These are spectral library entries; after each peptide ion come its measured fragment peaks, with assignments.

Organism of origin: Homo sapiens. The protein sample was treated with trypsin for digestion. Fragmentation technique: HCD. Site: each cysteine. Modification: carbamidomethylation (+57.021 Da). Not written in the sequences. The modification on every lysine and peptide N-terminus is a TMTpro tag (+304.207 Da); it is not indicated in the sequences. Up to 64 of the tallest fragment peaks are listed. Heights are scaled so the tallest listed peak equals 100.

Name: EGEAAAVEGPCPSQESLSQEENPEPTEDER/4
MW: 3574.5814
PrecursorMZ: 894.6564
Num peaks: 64
175.119 23 y1
198.087 10 internal-SQ-H2O
199.071 8
199.107 13 internal-PT
216.097 11 internal-SQ
227.102 17 internal-PE
227.839 19
227.847 14
229.118 13 internal-VE
230.095 9 internal-PC-CO
230.170 13
241.081 11
254.077 9
258.090 8 internal-PC
267.108 10
285.119 10
286.139 9 internal-VEG
295.103 18
304.161 41 y2
305.214 17 intact tag
313.114 53
313.150 9 internal-PSQ
315.111 8 internal-GPC
325.150 14
345.140 8 internal-SQE
346.183 15
353.145 15
356.156 9
381.701 24
384.151 48
388.287 20
417.219 22
419.188 10 y3
434.256 10 b1
442.192 13 internal-PSQE
451.318 49
466.752 9
471.182 11
482.186 22
562.349 14
579.377 29
620.320 38 b3
690.408 7
691.356 64 b4
708.419 49
736.286 8
746.329 86 y6
762.393 67 b5
807.487 34
833.430 100 b6
866.329 8
875.372 9 y7
932.497 26 b7
936.531 23
937.533 32
972.424 81 y8
1061.540 31 b8
1086.466 21 y9
1118.562 20 b9
1215.508 10 y10
1288.668 8
1289.669 18
1344.548 10 y11
1559.639 12 y13
Reliability: 0.99

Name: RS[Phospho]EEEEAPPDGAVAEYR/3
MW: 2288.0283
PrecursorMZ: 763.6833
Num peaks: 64
136.061 16
136.075 22 immonium Y
158.092 16 y1-NH3
175.119 49 y1
201.087 9 internal-EA
213.087 12 internal-PD
227.836 7
227.844 38
265.672 7 b2-H3PO4++
270.108 16 internal-PDG
305.213 11 intact tag
310.139 14 internal-PPD
313.150 9
314.660 7 b2++
321.155 21 y2-NH3
330.193 15 b3-H3PO4++
338.182 61 y2
341.145 16 internal-PDGA
388.288 7
410.202 10
438.197 10 internal-PPDGA
443.702 20 b4++
445.239 8
451.319 10
459.235 12 b5-H3PO4++
489.236 20 y9++
494.226 10
508.223 30 b5++
509.759 11
523.756 31 b6-H3PO4++
537.266 8 internal-PPDGAV
537.763 83 y10++
558.747 15
559.274 27 b7-H3PO4++
568.279 12
572.744 65 b6++
594.265 8
607.801 9 b8-H3PO4++
608.263 44 b7++
608.301 10 b8-H3PO4++ 13C
637.328 9 y5
656.789 9 b8++
665.817 9
714.806 10
720.365 12
731.024 55 prec-H3PO4+++
737.026 30
742.353 9 b11-H3PO4++
757.677 8 prec-H2O+++
765.386 100 y7
880.413 38 y8
977.465 98 y9
1015.462 10
1017.970 9
1018.969 11
1046.504 19 b6-H3PO4
1074.517 85 y10
1089.545 17
1117.540 22 b7-H3PO4
1135.552 7
1144.484 9 b6
1145.555 19 y11
1215.519 20 b7
1274.597 9 y12
Reliability: 0.99

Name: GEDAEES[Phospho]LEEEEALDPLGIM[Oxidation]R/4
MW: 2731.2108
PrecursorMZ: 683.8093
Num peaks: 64
120.081 5
155.118 6
157.133 5
175.119 12 y1
181.060 5
183.149 17 internal-PL-CO
199.071 7
201.086 9 internal-AE
211.144 7 internal-PL
213.087 11 internal-DP
227.842 45
231.097 8 internal-EE-CO
241.081 28 internal-EE-H2O
241.129 6
259.092 36 internal-EE
266.149 20
268.165 9 internal-PLG
284.160 6
300.155 6 internal-ALD
310.103 7
312.118 6 internal-AEE-H2O
322.154 5 y2
330.130 6 internal-AEE
351.702 27 y6++
362.236 5 b1
370.124 14 internal-EEE-H2O
388.134 14 internal-EEE
395.191 10
423.186 7
428.260 43 y4-CH4SO
491.277 14 b2
492.258 35 y4
502.727 6
536.265 15
541.343 23 y5-CH4SO
545.271 46
552.228 5
559.267 10
570.237 5
605.341 22 y5
606.304 69 b3
621.369 5
623.791 13
638.396 100 y6-CH4SO
649.344 5 a4
677.340 64 b4
688.313 6
688.813 9
699.280 5
702.394 73 y6
753.332 7
753.423 17 y7-CH4SO
778.387 8 a5
806.382 59 b5
817.420 16 y7
866.507 7 y8-CH4SO
930.504 5 y8
935.425 10 b6
937.542 5 y9-CH4SO
1004.445 32 b7-H3PO4
1089.534 7
1117.529 18 b8-H3PO4
1246.573 10 b9-H3PO4
1344.545 5 b9
Reliability: 0.99